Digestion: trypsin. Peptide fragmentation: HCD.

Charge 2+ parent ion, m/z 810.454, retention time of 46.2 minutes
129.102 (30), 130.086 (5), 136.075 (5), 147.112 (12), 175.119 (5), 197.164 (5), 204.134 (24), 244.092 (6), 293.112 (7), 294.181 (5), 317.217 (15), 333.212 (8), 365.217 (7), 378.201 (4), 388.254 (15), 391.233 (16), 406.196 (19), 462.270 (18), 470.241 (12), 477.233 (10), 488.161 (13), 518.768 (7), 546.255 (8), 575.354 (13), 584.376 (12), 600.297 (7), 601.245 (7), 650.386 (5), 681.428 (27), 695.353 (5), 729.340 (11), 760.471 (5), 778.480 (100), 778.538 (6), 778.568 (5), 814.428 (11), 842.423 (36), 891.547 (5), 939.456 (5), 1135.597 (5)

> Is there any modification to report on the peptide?
None.

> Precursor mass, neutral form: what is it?
Using (m/z − 1.00728) × 2, the mass is 1618.893 Da.

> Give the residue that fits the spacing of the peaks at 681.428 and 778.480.
The gap comes to 97.052. The residue that fits is proline (P), residue mass 97.053.

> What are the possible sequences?
KINEDEIPPPVALGK - high

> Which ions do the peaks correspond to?
129.10 -> y1-H2O; 130.09 -> y1-NH3; 147.11 -> y1; 204.13 -> y2; 244.09 -> internal-NE; 294.18 -> internal-PPV; 317.22 -> y3; 365.22 -> internal-PPVA; 388.25 -> y4; 391.23 -> internal-PPPV; 462.27 -> internal-PPPVA; 470.24 -> b8++; 488.16 -> internal-NEDE; 518.77 -> b9++; 575.35 -> internal-PPPVAL; 584.38 -> y6; 600.30 -> b5; 681.43 -> y7; 729.34 -> b6; 778.48 -> y8; 814.43 -> a7; 842.42 -> b7